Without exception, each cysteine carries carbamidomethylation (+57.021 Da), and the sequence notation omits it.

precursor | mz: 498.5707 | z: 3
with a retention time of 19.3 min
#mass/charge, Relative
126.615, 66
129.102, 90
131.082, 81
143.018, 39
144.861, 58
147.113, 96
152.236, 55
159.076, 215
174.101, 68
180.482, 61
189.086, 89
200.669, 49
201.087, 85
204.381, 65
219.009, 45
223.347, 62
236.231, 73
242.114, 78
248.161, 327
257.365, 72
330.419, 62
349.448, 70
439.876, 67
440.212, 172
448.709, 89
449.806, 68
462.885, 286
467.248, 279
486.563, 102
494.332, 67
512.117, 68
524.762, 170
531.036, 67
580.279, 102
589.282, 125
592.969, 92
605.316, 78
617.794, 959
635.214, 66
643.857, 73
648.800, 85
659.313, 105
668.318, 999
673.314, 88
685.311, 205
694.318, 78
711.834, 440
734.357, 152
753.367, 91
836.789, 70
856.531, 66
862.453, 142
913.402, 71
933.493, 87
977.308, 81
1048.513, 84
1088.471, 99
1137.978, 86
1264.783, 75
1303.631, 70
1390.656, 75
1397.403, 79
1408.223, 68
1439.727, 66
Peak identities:
147.113 → y(1)
248.161 → y(2)
605.316 → y(5)
734.357 → y(6)
862.453 → y(7)
933.493 → y(8)
467.248 → y(8)(2+)
1048.513 → y(9)
524.762 → y(9)(2+)
589.282 → y(10)(2+)
617.794 → y(11)(2+)
668.318 → y(12)(2+)
711.834 → y(13)(2+)
159.076 → b(2)
129.102 → y(1)-H2O
580.279 → y(10)-H2O(2+)
659.313 → y(12)-H2O(2+)
242.114 → b(3)-H2O
131.082 → a(2)
189.086 → internal ST
Proposed peptides: {"ASTGEDAKEEVETK": 0.99}
Elemental formula: C60H100N16O28
Precursor mass error: +0.7 ppm
Share of listed intensity explained: 57%
Bond coverage: 11 of 13
Source protein: Sec-independent protein translocase protein TatA (tatA, Q3ZW47)
Protein positions: 42-55
Residues the ladder does not order: E10-E12

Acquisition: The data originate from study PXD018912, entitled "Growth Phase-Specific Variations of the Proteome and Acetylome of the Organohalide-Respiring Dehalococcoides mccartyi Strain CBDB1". Source organism: Dehalococcoides mccartyi CBDB1. Conditions of this sample: strain: CBDB1; material: cells; medium: carbonate-buffered synthetic medium with acetate, hydrogen and 1,2,3-trichlorobenzene. Digestion: trypsin.